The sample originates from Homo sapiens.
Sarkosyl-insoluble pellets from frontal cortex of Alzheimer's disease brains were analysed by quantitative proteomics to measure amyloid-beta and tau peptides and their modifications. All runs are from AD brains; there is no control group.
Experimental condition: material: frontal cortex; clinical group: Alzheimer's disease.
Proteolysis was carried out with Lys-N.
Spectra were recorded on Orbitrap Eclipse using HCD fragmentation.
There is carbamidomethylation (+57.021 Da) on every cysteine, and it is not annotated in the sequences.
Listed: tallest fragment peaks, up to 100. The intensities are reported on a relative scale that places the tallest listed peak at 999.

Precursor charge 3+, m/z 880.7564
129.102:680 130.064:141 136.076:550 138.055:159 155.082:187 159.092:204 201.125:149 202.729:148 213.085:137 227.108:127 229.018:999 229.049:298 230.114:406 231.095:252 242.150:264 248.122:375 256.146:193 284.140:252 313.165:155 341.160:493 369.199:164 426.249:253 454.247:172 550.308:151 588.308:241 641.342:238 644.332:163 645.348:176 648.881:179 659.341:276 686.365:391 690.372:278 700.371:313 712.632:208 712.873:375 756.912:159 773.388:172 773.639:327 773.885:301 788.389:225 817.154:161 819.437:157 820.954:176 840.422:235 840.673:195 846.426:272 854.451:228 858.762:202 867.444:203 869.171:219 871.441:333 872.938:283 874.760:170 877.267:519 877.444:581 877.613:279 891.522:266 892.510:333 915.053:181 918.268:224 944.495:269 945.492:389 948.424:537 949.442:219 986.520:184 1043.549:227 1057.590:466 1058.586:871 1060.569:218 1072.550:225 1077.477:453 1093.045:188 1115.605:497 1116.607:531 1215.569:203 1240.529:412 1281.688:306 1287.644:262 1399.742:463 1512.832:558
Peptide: KIFNIQLEDEGIYECEAENIRG (90%)
Error: -2.4 ppm
Cleavages seen: 7 of 21
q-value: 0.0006
Organism: Homo sapiens
Measured neutral mass: 2639.247 Da
Order taken from the database: K1-G11, E18-G22
Matched peaks:
- imm. Y, 136.08
- y5, 588.31
- y6-H2O, 641.34
- b11^2+, 644.33
- y6, 659.34
- b13-H2O^2+, 773.39
- b13-NH3^2+, 773.89
- y7, 788.39
- p-H2O^3+, 874.76
- y8, 948.42
- y9, 1077.48
- y10, 1240.53
- b11, 1287.64